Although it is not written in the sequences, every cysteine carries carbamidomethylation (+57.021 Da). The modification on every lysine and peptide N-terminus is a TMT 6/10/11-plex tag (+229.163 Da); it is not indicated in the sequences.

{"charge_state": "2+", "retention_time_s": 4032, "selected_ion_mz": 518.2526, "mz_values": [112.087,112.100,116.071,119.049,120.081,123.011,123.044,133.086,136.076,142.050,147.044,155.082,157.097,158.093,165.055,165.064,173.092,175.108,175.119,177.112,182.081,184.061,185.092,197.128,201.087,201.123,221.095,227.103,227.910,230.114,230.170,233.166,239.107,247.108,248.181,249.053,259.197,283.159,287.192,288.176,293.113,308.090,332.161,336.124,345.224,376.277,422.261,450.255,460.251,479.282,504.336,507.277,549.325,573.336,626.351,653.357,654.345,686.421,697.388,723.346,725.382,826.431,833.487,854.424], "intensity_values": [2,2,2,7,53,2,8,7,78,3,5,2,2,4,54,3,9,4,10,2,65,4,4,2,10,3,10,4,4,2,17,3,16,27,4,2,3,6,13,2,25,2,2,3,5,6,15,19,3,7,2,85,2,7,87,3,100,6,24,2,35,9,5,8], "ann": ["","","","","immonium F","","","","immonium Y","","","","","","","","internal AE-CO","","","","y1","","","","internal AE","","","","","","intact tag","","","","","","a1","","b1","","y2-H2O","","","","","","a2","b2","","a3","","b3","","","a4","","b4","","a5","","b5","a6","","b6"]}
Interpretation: GYGFAEY
Reliability: 0.98
Modifications: only the fixed ones
Elemental formula: C47[13C]4H67N8[15N]O14
Source protein: Ribonucleoprotein PTB-binding 1 (RAVER1, Q8IY67)
Position in protein: 174-180
Protein's organism: Homo sapiens
Neutral mass: 1034.491 Da
Termini: one end was not made by the enzyme
Order not fixed by the main ion series: none

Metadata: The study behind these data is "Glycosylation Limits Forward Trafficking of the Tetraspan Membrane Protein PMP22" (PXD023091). Organism(s): Homo sapiens. The study asks how N-glycosylation and ER quality control factors limit plasma membrane trafficking of PMP22 and its Charcot-Marie-Tooth disease variants. Myc-tagged wild type, glycosylation-deficient N41Q and unstable L16P PMP22 were expressed in HEK293 cells and co-immunoprecipitated with anti-myc beads; interacting proteins were quantified by TMT 6-plex against mock (untagged) controls. Recorded for this sample: strain: HEK293; material: cell lysate; treatment: anti-myc co-immunoprecipitation (PMP22 bait); extract: anti-myc immunoprecipitate; method: TMT 6-plex, MudPIT LC-MS/MS. Enzyme used for proteolysis: trypsin. Fragmented by HCD.